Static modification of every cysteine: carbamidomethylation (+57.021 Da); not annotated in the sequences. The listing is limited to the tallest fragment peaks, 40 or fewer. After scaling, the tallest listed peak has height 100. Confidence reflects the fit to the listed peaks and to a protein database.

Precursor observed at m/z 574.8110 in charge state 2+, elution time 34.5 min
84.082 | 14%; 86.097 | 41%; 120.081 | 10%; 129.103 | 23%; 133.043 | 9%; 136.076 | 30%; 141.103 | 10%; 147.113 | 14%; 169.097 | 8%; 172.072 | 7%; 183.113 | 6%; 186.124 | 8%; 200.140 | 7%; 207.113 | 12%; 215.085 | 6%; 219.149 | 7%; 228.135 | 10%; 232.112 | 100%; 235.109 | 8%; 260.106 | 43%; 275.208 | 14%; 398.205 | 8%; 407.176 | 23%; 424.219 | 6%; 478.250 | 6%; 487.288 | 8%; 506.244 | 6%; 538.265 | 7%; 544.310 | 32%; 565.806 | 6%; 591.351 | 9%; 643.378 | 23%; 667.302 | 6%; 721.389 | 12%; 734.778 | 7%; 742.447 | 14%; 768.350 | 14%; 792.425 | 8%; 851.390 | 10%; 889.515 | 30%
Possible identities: {"CVFVVGPDKK": "99%"}
Chemical formula: C52H85N13O14S
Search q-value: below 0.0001
Observed mass: 1147.607 Da
Order not shown by the fragments: C1-V2, P7-D8
Peak annotations:
84.082 K-NH3 immonium
120.081 F immonium
129.103 y1-H2O
133.043 a1
147.113 y1
232.112 a2
260.106 b2
275.208 y2
398.205 internal GPDK
407.176 b3
478.250 a4
487.288 y4
506.244 b4
544.310 y5
565.806 parent-H2O 2+
643.378 y6
742.447 y7
889.515 y8

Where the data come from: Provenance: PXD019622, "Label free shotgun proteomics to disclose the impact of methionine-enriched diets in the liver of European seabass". Organism(s): Dicentrarchus labrax. Sample details: material: liver; time: 85 days of feeding. Enzyme: trypsin. Instrument used: Q Exactive.